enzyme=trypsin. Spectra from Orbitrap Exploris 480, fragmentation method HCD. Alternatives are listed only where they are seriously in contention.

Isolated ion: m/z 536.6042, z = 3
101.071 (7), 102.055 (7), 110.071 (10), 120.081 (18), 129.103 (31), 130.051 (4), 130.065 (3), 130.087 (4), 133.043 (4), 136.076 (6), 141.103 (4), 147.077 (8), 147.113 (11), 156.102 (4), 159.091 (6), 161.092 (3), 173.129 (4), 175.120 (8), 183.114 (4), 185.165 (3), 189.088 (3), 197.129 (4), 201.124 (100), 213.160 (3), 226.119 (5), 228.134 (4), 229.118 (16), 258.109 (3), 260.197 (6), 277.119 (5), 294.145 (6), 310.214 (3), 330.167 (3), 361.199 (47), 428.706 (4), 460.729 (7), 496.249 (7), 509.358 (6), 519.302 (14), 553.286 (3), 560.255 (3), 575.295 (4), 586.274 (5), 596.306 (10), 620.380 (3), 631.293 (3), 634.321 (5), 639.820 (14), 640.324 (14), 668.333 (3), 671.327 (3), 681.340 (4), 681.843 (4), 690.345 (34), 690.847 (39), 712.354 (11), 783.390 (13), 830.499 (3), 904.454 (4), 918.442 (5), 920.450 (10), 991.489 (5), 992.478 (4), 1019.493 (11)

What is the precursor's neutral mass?
Take the m/z, subtract 1.00728, multiply what remains by 3, and you get 1606.791 Da.

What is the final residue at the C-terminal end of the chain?
R, arginine.

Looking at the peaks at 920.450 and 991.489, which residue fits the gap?
The residue matching the gap of 71.039 is alanine (A), residue mass 71.037.

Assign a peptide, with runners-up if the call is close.
  DITSSLAHAHVDWR | near certain

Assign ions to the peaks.
110.07 is imm H, 159.09 is imm W, 161.09 is internal TS-28, 175.12 is y(1), 189.09 is internal TS, 201.12 is a(2), 229.12 is b(2), 330.17 is b(3), 361.20 is y(2), 460.73 is y(7)^2, 496.25 is y(8)^2, 575.30 is y(4), 596.31 is y(10)^2, 639.82 is y(11)^2, 640.32 is y(11)^2 13C, 681.34 is y(12)-18^2, 681.84 is y(12)-18^2 13C, 690.35 is y(12)^2, 690.85 is y(12)^2 13C, 712.35 is y(5), 783.39 is y(6), 920.45 is y(7), 991.49 is y(8)

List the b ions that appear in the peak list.
b2 and b3.

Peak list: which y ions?
y1, y2, y4, y5, y6, y7, y8, y10, y11 and y12.

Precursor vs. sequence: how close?
Theoretical m/z 536.6023; mass error +3.5 ppm.

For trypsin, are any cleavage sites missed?
Missed cleavages: none.